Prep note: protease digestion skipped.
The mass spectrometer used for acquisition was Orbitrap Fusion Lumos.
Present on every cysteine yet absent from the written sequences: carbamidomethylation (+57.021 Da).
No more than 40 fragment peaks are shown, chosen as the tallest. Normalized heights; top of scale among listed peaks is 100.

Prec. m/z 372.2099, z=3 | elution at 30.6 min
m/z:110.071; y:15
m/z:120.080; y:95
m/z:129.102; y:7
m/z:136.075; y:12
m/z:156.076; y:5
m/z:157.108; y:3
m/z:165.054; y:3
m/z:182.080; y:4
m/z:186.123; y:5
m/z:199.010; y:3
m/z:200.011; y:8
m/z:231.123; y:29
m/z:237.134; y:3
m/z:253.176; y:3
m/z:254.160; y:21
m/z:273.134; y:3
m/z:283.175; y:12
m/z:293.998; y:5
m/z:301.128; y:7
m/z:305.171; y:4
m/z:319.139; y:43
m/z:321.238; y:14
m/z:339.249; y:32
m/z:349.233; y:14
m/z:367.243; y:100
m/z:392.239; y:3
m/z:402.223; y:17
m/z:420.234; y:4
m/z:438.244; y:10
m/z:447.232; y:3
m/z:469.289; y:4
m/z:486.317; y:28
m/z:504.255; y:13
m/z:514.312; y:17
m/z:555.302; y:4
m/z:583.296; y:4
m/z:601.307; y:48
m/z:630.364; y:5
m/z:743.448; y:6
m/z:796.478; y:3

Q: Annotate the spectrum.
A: 182.080 is y1; 319.139 is y2; 447.232 is y3; 504.255 is y4; 601.307 is y5; 254.160 is b2; 367.243 is b3; 514.312 is b4; 796.478 is b7; 301.128 is y2-H2O; 237.134 is b2-NH3; 349.233 is b3-H2O; 339.249 is a3; 486.317 is a4; 186.123 is int GK; 283.175 is int PGK; 420.234 is int PGKH; 110.071 is immonium H; 120.080 is immonium F; 136.075 is immonium Y

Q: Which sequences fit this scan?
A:
1. RPIFPGKHY (99%)